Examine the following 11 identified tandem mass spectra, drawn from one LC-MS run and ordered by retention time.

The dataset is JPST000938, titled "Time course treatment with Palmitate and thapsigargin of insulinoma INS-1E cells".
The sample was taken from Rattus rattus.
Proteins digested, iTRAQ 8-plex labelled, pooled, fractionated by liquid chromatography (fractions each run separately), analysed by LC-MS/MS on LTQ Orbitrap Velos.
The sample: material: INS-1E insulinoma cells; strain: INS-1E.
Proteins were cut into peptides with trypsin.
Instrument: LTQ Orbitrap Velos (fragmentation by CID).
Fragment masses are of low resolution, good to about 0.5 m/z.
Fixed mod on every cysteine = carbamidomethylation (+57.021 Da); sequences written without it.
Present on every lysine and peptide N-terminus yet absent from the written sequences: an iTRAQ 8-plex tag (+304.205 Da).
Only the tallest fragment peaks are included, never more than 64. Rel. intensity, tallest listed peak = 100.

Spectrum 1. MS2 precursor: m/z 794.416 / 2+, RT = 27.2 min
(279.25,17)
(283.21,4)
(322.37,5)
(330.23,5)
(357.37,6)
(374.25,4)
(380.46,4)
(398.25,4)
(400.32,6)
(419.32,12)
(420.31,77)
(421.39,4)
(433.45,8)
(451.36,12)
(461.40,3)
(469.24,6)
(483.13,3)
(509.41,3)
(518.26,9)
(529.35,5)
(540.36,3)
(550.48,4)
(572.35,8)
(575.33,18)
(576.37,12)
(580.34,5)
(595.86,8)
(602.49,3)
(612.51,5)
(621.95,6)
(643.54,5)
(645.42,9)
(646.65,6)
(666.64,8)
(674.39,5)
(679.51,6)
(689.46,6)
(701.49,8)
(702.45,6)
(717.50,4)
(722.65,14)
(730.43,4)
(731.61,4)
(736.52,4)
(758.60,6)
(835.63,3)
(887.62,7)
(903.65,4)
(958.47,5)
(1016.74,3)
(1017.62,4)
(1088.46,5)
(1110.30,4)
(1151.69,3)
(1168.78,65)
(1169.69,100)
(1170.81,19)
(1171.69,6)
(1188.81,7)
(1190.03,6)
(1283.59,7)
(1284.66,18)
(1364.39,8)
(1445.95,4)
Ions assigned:
400.32	y3
420.31	b1
421.39	b1 13C
572.35	y5
602.49	a3
612.51	b3-H2O
701.49	y6 or b4
958.47	y9
1016.74	b7
1151.69	y11-NH3
1168.78	y11
1188.81	b9
Top hit: DPLAADETAPQR
Estimated confidence: near certain, 98%
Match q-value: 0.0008; Stretches of unproven order: P2-L3, A4-E7, T8-A9, P10-R12

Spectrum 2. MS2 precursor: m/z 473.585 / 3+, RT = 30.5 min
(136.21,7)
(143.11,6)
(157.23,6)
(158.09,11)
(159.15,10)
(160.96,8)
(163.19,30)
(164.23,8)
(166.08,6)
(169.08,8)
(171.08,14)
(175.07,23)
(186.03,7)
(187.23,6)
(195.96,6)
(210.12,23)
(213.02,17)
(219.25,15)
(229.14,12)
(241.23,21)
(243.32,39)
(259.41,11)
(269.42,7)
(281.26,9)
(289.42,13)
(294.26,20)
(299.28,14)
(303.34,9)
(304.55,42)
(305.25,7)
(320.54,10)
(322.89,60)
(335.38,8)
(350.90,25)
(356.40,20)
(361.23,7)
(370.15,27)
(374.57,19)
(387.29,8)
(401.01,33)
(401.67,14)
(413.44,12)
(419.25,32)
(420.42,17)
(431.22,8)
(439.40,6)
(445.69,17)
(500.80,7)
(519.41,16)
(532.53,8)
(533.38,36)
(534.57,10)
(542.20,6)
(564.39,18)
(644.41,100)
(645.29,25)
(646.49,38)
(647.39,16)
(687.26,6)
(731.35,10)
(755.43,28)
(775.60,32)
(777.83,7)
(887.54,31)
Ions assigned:
157.23	y1-H2O
175.07	y1
322.89	y5 2+
387.29	y6 2+
419.25	y3
533.38	b2
534.57	b2 13C
644.41	y5
645.29	y5 13C
646.49	b3
647.39	b3 13C
755.43	y6-H2O
775.60	b4
Top hit: DILEPQDER
Estimated confidence: near certain, 98%
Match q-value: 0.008; Stretches of unproven order: D1-I2, P5-Q6, D7-E8

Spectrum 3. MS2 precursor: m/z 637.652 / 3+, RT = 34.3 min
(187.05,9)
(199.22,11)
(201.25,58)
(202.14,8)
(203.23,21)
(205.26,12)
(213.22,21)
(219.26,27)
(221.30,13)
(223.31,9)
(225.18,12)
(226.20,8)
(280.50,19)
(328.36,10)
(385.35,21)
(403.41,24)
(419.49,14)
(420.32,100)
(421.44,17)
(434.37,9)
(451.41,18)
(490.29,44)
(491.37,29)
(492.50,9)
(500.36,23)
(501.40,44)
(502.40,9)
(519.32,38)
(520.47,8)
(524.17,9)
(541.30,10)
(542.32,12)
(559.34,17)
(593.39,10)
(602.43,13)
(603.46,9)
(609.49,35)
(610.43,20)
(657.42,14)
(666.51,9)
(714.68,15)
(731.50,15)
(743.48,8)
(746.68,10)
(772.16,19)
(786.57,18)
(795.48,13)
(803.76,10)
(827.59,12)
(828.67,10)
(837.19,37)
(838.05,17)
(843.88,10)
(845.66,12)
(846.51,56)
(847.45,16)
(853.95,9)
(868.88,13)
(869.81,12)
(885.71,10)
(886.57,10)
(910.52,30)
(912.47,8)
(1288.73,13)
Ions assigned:
280.50	y4 2+
385.35	y3-H2O
403.41	y3
420.32	b1
421.44	b1 13C
501.40	y8 2+
519.32	b2
520.47	b2 13C
541.30	y4-H2O
542.32	y4-NH3
559.34	y4
657.42	y5-NH3
666.51	b3
746.68	y12 2+
795.48	b4
868.88	b12 2+
910.52	b5
Top hit: DVM(ox)EDVVEDRLDR
Estimated confidence: near certain, 99%
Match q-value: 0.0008; Stretches of unproven order: V6-D9, L11-D12

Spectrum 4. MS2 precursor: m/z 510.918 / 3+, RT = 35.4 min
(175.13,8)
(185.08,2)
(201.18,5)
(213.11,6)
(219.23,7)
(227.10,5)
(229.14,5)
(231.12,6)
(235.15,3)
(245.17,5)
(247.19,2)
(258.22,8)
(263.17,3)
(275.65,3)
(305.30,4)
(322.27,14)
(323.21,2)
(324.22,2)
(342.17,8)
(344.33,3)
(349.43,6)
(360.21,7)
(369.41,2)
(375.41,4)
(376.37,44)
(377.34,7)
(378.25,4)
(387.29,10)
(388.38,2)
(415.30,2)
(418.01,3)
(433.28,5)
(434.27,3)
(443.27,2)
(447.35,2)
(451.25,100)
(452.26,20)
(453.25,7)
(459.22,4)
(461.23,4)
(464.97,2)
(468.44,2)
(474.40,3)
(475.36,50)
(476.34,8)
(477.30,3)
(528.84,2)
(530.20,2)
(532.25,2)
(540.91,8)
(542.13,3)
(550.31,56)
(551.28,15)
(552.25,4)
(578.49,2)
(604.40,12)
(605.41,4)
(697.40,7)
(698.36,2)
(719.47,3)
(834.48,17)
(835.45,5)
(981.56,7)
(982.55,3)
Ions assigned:
175.13	y1
275.65	y4 2+
322.27	y2
349.43	y5 2+
376.37	b1
377.34	b1 13C
433.28	y3-H2O
451.25	y3
452.26	y3 13C
475.36	b2
476.34	b2 13C
540.91	b7 2+
550.31	y4
551.28	y4 13C
604.40	b3
697.40	y5
698.36	y5 13C
719.47	b4
834.48	b5
835.45	b5 13C
981.56	b6
982.55	b6 13C
Top hit: AVEDDFVEM(ox)R
Estimated confidence: near certain, 99%
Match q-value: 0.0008; Stretches of unproven order: none

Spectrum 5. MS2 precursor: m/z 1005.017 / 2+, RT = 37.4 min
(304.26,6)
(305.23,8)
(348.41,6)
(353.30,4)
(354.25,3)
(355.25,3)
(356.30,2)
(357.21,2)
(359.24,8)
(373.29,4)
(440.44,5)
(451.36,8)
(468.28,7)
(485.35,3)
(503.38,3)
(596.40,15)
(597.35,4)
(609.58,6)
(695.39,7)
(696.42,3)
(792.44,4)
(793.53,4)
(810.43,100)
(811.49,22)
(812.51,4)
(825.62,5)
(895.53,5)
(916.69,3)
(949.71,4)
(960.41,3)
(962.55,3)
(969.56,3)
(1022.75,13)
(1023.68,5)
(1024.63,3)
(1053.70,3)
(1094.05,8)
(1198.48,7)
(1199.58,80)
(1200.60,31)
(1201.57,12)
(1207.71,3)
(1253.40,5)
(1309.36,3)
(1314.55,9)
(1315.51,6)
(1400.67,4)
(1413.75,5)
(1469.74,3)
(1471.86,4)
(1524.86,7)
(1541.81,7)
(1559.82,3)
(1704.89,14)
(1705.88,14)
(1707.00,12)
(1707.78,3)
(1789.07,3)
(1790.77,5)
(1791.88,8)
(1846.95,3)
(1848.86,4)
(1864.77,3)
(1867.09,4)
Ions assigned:
440.44	a1
451.36	y1
468.28	b1
596.40	b2
597.35	b2 13C
695.39	b3
696.42	b3 13C
792.44	b4-H2O
810.43	b4
811.49	b4 13C
969.56	y6-H2O
1199.58	y8
1200.60	y8 13C
1314.55	y9
1315.51	y9 13C
1400.67	b9
1413.75	y10
1469.74	b10-H2O
1541.81	y11
Top hit: YQVDPDACFSAK
Estimated confidence: near certain, 99%
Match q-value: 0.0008; Stretches of unproven order: P5-F9, S10-A11

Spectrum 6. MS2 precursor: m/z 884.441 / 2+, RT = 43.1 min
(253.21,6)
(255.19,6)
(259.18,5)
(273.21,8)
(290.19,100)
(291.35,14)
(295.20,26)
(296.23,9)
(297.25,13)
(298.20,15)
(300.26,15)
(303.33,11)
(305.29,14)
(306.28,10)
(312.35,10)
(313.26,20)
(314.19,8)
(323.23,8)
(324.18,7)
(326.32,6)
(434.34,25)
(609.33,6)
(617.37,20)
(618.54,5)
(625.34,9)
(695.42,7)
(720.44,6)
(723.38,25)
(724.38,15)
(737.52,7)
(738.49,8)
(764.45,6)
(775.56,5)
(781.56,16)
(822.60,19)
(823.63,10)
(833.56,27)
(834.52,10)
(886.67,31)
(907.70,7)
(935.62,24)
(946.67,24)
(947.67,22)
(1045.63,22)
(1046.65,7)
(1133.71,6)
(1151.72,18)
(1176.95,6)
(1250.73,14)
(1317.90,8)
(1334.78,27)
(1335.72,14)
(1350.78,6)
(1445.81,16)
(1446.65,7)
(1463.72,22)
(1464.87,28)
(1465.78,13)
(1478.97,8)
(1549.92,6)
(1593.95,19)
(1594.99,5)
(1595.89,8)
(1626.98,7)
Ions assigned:
273.21	y2-NH3
290.19	y2
434.34	b1
617.37	y5
618.54	y5 13C
695.42	a3
723.38	b3
724.38	b3 13C
822.60	b4
823.63	b4 13C
833.56	y7
834.52	y7 13C
907.70	a5
935.62	b5
946.67	y8
1045.63	y9
1046.65	y9 13C
1133.71	b7-H2O
1151.72	b7
1250.73	b8
1334.78	y11
1335.72	y11 13C
1478.97	b10
1593.95	b11
1594.99	b11 13C
Top hit: ECEVLSEVVEDR
Estimated confidence: near certain, 99%
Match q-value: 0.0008; Stretches of unproven order: C2-E3, S6-E7, V9-E10

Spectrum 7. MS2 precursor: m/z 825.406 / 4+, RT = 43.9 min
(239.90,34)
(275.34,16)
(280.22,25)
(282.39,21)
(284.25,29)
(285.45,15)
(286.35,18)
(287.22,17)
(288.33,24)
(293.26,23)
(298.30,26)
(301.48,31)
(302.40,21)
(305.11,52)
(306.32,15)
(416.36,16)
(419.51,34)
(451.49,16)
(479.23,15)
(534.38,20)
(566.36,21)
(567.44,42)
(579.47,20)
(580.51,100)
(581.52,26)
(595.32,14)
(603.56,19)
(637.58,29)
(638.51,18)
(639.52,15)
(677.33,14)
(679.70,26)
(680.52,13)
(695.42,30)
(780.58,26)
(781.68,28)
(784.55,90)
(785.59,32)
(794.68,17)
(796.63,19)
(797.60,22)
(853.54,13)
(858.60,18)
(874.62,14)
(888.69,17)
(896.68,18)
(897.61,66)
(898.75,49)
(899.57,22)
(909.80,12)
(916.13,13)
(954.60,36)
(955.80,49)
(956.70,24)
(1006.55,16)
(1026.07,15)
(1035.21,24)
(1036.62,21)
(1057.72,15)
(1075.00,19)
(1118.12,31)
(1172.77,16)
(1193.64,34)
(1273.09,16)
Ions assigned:
419.51	b1
451.49	y1
566.36	b2
580.51	y2
581.52	y2 13C
637.58	b3
784.55	b4
785.59	b4 13C
794.68	y4
897.61	b5
898.75	b5 13C
954.60	b6
955.80	b16-H2O 2+
Top hit: NFAM(ox)IGLGCGEGGEITVTDM(ox)DTIEK
Estimated confidence: very likely, 90%
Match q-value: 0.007; Stretches of unproven order: L7-D21, T22-I23

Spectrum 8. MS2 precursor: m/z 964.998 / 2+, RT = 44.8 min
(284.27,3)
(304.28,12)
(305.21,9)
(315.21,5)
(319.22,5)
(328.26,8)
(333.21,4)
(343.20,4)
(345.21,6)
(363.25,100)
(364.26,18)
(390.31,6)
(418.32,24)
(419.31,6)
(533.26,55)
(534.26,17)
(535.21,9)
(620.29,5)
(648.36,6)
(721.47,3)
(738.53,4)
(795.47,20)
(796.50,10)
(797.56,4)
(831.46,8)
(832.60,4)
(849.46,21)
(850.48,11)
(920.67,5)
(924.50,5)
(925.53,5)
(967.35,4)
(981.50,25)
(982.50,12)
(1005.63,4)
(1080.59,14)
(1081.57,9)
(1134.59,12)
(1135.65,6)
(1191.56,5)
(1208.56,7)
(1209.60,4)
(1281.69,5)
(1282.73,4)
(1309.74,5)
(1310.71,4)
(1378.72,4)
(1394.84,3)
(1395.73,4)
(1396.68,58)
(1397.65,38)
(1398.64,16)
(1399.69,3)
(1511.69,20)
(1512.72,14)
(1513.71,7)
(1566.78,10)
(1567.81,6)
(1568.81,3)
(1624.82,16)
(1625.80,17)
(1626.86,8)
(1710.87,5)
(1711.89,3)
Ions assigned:
345.21	y3-H2O
363.25	y3
364.26	y3 13C
390.31	a1
418.32	b1
419.31	b1 13C
533.26	b2
534.26	b2 13C
535.21	y5
620.29	b3
648.36	y6
721.47	b4
795.47	y7
796.50	y7 13C
831.46	b5-H2O
832.60	b5-H2O 13C
849.46	b5
850.48	b5 13C
920.67	a6
924.50	y8
981.50	y9
982.50	y9 13C
1005.63	b7
1080.59	y10
1081.57	y10 13C
1134.59	b8
1135.65	b8 13C
1191.56	y11-NH3
1208.56	y11
1209.60	y11 13C
1281.69	b9
1282.73	b9 13C
1309.74	y12
1310.71	y12 13C
1378.72	y13-H2O
1394.84	b10
1396.68	y13
1397.65	y13 13C
1511.69	y14
1512.72	y14 13C
1566.78	b12
1567.81	b12 13C
1625.80	a13
Top hit: LDSTQVGEFLGDSTR
Estimated confidence: near certain, 99%
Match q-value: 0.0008; Stretches of unproven order: G11-D12, S13-R15

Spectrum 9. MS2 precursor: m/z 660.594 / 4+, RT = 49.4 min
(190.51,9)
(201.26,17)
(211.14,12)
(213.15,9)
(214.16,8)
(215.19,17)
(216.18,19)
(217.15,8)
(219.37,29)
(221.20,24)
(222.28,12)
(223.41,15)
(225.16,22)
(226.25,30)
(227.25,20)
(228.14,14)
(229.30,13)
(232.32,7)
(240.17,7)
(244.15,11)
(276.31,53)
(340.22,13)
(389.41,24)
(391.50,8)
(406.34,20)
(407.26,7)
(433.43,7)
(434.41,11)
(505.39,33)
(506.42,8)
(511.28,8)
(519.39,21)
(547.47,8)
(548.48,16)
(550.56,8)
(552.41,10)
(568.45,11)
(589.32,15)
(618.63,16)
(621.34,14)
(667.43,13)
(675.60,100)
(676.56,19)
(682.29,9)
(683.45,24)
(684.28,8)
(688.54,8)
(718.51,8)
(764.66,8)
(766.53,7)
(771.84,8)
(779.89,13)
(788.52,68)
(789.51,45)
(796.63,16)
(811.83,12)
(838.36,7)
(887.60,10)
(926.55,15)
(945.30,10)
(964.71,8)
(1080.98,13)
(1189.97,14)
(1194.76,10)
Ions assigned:
276.31	y2
389.41	y3
505.39	b2
506.42	b2 13C
552.41	y4
618.63	b3
675.60	b4
676.56	b4 13C
788.52	b5
926.55	y15 2+
Top hit: AELGIPLEEVDLNEM(ox)NYLTR
Estimated confidence: very likely, 90%
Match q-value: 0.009; Stretches of unproven order: A1-E2, P6-N16, T19-R20

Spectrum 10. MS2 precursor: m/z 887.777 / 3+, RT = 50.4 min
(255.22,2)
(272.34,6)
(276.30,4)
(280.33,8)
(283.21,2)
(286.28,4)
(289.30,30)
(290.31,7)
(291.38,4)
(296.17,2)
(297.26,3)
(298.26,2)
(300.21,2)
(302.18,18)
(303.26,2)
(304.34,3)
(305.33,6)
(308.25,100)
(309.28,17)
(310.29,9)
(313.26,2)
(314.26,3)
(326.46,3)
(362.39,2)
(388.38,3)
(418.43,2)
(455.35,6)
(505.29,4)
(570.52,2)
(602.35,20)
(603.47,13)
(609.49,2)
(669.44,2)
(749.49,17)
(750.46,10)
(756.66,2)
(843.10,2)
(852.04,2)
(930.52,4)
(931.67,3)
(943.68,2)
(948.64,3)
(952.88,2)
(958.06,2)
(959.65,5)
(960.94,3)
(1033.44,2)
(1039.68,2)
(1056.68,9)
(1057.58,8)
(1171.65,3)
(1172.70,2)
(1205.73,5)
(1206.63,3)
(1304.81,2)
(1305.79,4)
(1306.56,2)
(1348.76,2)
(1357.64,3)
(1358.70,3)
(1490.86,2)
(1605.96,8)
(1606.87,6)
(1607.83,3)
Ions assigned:
272.34	y2-NH3
289.30	y2
505.29	y4
602.35	y5
749.49	y6
750.46	y6 13C
843.10	b12-H2O 2+
852.04	b12 2+
930.52	b5
959.65	y8
1039.68	y9-NH3
1056.68	y9
1057.58	y9 13C
1171.65	y10
1172.70	y10 13C
1205.73	b7
1206.63	b7 13C
1304.81	b8
1357.64	y12
1358.70	y12 13C
1490.86	b10
1605.96	b11
1606.87	b11 13C
Top hit: TVYFDFQVGEDPPLFPSENR
Estimated confidence: near certain, 99%
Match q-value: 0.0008; Stretches of unproven order: T1-D5, F6-Q7, G9-E10, P13-L14, S17-E18, N19-R20

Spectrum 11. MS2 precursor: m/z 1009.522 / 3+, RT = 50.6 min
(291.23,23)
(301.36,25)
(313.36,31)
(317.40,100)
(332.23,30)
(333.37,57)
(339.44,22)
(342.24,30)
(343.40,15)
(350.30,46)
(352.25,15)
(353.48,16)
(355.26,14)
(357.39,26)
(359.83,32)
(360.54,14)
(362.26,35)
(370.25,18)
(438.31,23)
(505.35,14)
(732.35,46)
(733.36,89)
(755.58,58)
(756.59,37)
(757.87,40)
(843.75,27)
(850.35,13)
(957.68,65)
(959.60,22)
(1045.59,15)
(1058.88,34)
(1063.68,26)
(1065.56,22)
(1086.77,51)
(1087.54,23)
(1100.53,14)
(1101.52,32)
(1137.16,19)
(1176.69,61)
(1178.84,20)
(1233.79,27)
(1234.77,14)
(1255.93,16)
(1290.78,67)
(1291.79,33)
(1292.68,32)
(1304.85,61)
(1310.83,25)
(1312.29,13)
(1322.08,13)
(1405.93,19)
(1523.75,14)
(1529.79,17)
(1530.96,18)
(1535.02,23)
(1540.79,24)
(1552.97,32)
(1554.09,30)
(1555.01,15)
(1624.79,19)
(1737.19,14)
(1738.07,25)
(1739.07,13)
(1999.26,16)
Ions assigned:
317.40	y3
505.35	b2
732.35	b4
755.58	y7
756.59	y7 13C
957.68	y9
1045.59	b7-H2O
1063.68	b7
1086.77	y10
1176.69	b8
1233.79	y11
1234.77	y11 13C
1290.78	y12
1291.79	y12 13C
1304.85	b9
1405.93	b10
1535.02	b11-H2O
1552.97	b11
1554.09	b11 13C
1737.19	b13
Top hit: EAQVPYALQTFAIGM(ox)EDSPDLLAAR
Estimated confidence: near certain, 99%
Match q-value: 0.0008; Stretches of unproven order: E1-A2, Q3-V4, P5-A7, A12-I13, D17-S18, P19-L22, A23-R25